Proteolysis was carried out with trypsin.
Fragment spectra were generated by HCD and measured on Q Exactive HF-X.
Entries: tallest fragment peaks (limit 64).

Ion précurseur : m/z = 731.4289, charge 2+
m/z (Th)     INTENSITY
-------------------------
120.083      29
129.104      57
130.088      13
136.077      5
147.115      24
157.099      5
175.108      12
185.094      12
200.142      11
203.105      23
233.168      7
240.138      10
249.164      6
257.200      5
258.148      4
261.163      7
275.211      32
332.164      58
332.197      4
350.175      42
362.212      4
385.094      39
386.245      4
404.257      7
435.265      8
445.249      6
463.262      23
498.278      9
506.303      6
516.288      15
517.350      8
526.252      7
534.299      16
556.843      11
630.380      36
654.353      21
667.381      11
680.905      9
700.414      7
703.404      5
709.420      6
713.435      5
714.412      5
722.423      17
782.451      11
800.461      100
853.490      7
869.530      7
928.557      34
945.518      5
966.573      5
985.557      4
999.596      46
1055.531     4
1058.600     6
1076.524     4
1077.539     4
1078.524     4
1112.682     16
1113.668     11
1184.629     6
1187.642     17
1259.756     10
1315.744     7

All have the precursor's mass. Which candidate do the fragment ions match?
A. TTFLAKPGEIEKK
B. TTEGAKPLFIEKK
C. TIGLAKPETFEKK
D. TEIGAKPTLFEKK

Select A (TTFLAKPGEIEKK). b and y ions that find a matching peak: 20 for A, 11 for B, 7 for C and 7 for D.

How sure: firm
Matched peaks: 120.083 [Imm-F]; 129.104 [y1-H2O]; 130.088 [y1-NH3]; 147.115 [y1]; 175.108 [a2]; 185.094 [b2-H2O]; 200.142 [int AK]; 203.105 [b2]; 233.168 [int FL-CO]; 240.138 [int EK-H2O]; 257.200 [y2-H2O]; 258.148 [int EK]; 261.163 [int FL]; 275.211 [y2]; 332.164 [b3-H2O]; 350.175 [b3]; 362.212 [int TFL]; 386.245 [y3-H2O]; 404.257 [y3]; 435.265 [a4]; 445.249 [b4-H2O]; 463.262 [b4]; 506.303 [a5]; 516.288 [b5-H2O]; 534.299 [b5]; 556.843 [y10(2+)]; 630.380 [y11(2+)]; 654.353 [int PGEIEK]; 680.905 [y12(2+)]; 703.404 [y6]; 722.423 [p-H2O(2+)]; 782.451 [y7-H2O]; 800.461 [y7]; 928.557 [y8]; 945.518 [b9]; 999.596 [y9]; 1058.600 [b10]; 1112.682 [y10]; 1187.642 [b11]; 1259.756 [y11]; 1315.744 [b12]